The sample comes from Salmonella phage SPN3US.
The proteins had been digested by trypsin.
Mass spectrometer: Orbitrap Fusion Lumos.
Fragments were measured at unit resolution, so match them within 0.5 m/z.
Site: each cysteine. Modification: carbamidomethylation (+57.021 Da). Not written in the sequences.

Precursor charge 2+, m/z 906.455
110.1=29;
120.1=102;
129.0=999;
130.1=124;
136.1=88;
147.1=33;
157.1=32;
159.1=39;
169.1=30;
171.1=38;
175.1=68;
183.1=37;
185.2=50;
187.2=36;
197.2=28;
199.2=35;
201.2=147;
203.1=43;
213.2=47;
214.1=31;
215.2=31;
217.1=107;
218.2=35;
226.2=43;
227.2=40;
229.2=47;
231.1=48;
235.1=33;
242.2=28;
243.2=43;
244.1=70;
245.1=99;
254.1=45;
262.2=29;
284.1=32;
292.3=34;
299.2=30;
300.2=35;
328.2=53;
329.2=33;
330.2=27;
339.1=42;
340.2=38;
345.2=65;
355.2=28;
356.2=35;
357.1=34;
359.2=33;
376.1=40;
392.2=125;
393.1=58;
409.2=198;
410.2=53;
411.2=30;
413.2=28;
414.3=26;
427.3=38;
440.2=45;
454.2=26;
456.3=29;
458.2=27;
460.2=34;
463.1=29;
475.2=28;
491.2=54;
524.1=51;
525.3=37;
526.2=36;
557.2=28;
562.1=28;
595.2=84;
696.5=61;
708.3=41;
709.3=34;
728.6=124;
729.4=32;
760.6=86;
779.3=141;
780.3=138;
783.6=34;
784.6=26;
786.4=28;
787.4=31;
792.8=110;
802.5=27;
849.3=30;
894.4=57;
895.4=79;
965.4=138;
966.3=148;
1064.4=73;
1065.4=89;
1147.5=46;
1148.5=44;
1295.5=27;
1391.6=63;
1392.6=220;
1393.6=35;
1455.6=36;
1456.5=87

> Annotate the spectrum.
175.1 is y1 +R; 262.2 is y2 +S; 409.2 is y3 +F; 524.1 is y4 +D; 595.2 is y5 +A; 708.3 is y6 +L; 779.3 is y7 +A; 894.4 is y8 +D; 965.4 is y9 +A; 1064.4 is y10 +V; 1455.6 is y13 +PFM[Oxidation]; 728.6 is y13^2; 792.8 is y14^2 +K; 229.2 is b2 +DI; 454.2 is b4 +KP; 157.1 is y1-H2O; 244.1 is y2-H2O; 245.1 is y2-NH3; 392.2 is y3-NH3; 339.1 is b3-H2O; 201.2 is a2; 120.1 is immonium F; 410.2 is y3 isotope

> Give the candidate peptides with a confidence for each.
DIKPFM[Oxidation]VADALADFSR
Assignment confidence: 0.99

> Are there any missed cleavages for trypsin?
Missed cleavages: none.

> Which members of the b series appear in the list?
b2 and b4.

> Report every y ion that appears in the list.
y1, y2, y3, y4, y5, y6, y7, y8, y9, y10, y13 and y14.